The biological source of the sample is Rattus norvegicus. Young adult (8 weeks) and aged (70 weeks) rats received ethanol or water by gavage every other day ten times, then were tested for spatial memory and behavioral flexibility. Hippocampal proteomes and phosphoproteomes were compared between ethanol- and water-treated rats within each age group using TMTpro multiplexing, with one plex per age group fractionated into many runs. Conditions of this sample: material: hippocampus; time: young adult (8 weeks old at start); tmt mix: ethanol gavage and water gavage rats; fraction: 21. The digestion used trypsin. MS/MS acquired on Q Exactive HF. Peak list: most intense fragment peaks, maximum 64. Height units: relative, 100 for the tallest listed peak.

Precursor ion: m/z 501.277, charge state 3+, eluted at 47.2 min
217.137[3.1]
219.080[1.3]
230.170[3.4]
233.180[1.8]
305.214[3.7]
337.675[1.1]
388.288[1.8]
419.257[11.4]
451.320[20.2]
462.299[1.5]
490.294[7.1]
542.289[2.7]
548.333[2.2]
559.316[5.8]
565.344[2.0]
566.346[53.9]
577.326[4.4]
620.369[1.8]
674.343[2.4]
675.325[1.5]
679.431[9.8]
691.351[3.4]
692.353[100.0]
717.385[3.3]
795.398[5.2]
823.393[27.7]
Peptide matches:
- (+304.21)-NASDMIDK(+304.21) [almost certain, 99%]
Chemical formula: C51[13C]14H110N12[15N]4O21S
Calculated monoisotopic mass: 1500.8103 Da
Intensity explained: 92%
Backbone bonds with an ion: 7 of 7
Measured neutral mass: 1500.809 Da
Residues whose order the peaks leave open: none
Fragment ions:
| m/z | ion |
|---|---|
| 305.214 | whole tag |
| 419.257 | b1 |
| 451.320 | y1 |
| 462.299 | a2 |
| 490.294 | b2 |
| 542.289 | y7 2+ |
| 548.333 | y2-H2O |
| 559.316 | b3-H2O |
| 566.346 | y2 |
| 577.326 | b3 |
| 674.343 | b4-H2O |
| 675.325 | b4-NH3 |
| 679.431 | y3 |
| 692.353 | b4 |
| 795.398 | a5 |
| 823.393 | b5 |